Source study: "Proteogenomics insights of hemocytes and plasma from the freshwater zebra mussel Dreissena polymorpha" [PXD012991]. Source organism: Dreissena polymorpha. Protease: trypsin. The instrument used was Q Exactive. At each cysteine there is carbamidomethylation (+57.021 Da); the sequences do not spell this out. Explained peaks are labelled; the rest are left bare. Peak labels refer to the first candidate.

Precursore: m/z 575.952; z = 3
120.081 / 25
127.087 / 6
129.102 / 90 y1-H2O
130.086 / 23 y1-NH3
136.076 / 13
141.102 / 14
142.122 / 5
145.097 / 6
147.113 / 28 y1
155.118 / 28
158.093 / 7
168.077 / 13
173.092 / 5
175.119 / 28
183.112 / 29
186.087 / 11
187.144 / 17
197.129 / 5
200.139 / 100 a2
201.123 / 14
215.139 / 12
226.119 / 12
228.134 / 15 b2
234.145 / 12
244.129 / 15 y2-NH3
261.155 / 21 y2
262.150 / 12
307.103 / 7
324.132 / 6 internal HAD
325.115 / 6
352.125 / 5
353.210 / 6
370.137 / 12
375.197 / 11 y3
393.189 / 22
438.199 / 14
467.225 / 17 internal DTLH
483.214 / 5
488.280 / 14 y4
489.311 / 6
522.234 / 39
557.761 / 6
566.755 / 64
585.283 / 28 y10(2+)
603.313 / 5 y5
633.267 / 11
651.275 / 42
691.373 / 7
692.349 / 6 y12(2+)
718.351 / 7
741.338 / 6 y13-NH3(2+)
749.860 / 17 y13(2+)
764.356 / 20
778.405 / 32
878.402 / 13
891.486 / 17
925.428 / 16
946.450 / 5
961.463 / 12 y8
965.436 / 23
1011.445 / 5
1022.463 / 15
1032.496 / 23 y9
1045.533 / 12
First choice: NIDTLHADKDDLNNK (very high)
Modifications: none | Formula: C71H116N22O28 | Calculated mass: 1724.8329 Da | Cleavages seen: 10 of 14 | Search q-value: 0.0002 | Protein match: non-specific serine/threonine protein kinase (DPMN_085375, A0A9D3YCM2) | Protein positions: 651-665 | Organism: Dreissena polymorpha